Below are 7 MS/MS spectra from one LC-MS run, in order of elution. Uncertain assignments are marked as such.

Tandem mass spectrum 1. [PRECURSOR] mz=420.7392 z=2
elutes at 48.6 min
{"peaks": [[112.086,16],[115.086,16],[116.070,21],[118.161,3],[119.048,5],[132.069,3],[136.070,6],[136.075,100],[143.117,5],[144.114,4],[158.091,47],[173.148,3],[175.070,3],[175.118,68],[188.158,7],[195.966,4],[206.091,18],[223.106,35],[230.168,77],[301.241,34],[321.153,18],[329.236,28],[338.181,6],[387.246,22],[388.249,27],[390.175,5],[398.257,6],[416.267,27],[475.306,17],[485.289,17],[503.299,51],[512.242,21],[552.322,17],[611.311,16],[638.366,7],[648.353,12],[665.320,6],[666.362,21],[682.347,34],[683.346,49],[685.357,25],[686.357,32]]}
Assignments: no assignments
Leading candidate: unassigned

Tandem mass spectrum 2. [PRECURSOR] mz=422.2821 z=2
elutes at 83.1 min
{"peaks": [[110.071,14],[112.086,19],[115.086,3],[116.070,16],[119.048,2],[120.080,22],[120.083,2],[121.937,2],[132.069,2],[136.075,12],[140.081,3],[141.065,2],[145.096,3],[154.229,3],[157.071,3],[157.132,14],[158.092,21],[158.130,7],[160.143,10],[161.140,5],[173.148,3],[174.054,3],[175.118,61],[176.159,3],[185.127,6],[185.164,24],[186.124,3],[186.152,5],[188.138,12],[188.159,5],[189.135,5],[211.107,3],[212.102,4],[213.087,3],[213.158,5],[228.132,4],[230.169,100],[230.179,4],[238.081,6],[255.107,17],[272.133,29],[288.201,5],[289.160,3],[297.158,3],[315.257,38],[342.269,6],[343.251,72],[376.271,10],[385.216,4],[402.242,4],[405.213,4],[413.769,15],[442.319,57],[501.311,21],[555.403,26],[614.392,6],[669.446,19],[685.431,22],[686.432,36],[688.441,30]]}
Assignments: no assignments
Leading candidate: no peptide assigned

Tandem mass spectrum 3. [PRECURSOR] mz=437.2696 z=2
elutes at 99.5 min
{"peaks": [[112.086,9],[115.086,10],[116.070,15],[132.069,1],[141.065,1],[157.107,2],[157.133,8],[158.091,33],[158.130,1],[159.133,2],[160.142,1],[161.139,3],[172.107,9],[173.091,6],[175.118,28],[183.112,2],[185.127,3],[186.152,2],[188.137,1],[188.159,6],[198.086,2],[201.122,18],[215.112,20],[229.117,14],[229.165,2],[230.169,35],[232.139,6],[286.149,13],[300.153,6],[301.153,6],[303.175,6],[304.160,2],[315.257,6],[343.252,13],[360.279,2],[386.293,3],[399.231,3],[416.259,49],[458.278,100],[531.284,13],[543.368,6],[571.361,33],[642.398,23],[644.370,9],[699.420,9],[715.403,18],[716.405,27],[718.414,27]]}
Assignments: no assignments
Leading candidate: no confident match

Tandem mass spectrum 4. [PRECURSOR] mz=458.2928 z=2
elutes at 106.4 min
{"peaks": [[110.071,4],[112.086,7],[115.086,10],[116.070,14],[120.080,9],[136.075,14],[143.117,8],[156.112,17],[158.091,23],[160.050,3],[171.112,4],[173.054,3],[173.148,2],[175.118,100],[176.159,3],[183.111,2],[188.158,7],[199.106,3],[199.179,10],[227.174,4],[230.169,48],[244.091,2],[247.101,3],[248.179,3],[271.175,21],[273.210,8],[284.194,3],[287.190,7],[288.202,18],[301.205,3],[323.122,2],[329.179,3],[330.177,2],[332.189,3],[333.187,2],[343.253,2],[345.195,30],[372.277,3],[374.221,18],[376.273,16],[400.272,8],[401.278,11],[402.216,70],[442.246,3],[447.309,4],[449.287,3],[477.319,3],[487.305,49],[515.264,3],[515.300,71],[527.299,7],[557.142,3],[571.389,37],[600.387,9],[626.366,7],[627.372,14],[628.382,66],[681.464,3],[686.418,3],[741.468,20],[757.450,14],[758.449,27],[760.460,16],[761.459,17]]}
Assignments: no assignments
Leading candidate: none found

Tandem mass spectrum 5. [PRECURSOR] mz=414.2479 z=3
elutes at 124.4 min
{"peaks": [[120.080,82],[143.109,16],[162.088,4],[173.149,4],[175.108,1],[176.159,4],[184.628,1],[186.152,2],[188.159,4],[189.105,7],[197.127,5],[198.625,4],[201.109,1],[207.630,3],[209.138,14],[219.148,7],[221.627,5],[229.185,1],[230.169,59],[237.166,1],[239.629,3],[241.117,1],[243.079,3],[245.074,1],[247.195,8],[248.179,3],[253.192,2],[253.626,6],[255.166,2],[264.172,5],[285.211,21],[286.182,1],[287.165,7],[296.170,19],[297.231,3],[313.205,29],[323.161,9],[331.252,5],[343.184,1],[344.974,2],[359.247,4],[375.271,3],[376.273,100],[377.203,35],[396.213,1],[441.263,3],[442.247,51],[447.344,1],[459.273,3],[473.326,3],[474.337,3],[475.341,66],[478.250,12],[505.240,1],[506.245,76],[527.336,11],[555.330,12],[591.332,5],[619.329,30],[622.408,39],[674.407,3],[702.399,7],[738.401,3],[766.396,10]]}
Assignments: no assignments
Leading candidate: no confident match

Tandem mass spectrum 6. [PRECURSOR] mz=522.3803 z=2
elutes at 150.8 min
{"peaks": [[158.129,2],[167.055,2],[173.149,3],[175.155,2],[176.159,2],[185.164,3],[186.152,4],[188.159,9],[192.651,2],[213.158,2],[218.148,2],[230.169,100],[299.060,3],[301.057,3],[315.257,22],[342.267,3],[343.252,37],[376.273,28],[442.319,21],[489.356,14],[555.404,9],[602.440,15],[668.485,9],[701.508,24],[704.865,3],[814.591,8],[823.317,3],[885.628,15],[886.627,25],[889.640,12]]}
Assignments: no assignments
Leading candidate: unidentified

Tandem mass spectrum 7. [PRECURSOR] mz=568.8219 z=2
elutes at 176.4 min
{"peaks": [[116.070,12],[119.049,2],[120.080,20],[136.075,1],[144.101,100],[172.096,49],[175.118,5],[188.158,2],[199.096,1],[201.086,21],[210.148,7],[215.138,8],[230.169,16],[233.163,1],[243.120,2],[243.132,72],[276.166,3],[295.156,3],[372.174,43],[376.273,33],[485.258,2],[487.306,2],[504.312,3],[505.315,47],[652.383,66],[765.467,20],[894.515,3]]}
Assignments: no assignments
Leading candidate: no confident match

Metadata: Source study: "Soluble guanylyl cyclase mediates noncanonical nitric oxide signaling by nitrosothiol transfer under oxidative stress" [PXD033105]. Organisms in this study: Mus musculus and Rattus norvegicus. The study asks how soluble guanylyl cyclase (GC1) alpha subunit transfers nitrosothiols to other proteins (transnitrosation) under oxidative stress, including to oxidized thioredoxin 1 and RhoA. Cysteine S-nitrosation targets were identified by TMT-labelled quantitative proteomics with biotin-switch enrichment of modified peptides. The proteins underwent trypsin digestion. Mass spectrometer used: Q Exactive HF.